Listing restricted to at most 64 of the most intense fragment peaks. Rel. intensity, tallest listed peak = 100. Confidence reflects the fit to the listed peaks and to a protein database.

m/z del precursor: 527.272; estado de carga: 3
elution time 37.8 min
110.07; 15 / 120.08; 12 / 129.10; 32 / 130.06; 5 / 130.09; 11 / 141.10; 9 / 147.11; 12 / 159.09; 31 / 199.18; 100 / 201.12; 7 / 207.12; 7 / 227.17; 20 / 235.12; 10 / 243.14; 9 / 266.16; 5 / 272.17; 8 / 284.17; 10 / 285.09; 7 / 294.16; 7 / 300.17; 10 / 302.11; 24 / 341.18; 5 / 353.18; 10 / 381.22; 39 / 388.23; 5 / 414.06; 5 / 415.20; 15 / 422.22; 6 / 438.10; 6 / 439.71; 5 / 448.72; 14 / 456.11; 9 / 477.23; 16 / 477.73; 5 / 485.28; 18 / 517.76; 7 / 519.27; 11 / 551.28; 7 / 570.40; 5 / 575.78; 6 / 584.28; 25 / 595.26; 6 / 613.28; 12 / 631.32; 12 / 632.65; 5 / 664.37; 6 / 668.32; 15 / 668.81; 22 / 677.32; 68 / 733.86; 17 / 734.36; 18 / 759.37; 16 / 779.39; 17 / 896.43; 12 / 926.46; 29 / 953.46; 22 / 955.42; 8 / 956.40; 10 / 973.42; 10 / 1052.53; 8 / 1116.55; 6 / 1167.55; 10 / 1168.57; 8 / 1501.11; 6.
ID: ILWDVGHQSYPHK [99%]
Elemental formula: C74H106N20O19
Monoisotopic mass: 1578.7943 Da
Share of listed intensity explained: 70%
Cleavages seen: 11 of 12
Residues whose order the peaks leave open: S9-Y10
Interpreted peaks:
* 110.07 = immonium H
* 129.10 = y1-H2O
* 130.09 = y1-NH3
* 147.11 = y1
* 159.09 = immonium W
* 199.18 = a2
* 207.12 = internal PH-CO
* 227.17 = b2
* 235.12 = internal PH
* 266.16 = y2-H2O
* 272.17 = internal LW-CO
* 284.17 = y2
* 294.16 = internal VGH
* 300.17 = internal LW
* 302.11 = internal WD
* 381.22 = y3
* 415.20 = internal LWD
* 439.71 = y7-H2O 2+
* 448.72 = y7 2+
* 477.23 = y8 2+
* 517.76 = y9-H2O 2+
* 584.28 = y10 2+
* 631.32 = y5
* 668.32 = y11-H2O 2+
* 668.81 = y11-NH3 2+
* 677.32 = y11 2+
* 733.86 = y12 2+
* 734.36 = y12 2+ iso1
* 759.37 = y6
* 896.43 = y7
* 953.46 = y8
* 1052.53 = y9
* 1167.55 = y10

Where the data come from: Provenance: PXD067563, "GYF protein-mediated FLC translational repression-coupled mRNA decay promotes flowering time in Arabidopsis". The origin of the sample is Arabidopsis thaliana. Experimental condition: material: seedlings; time: 1 week old; genotype: wild type; treatment: GFP-Trap pull-down; extract: GFP-Trap immunoprecipitate, on-bead digest. Proteins were subjected to digestion with trypsin. Fragmentation was carried out by HCD, with Orbitrap Eclipse as the instrument.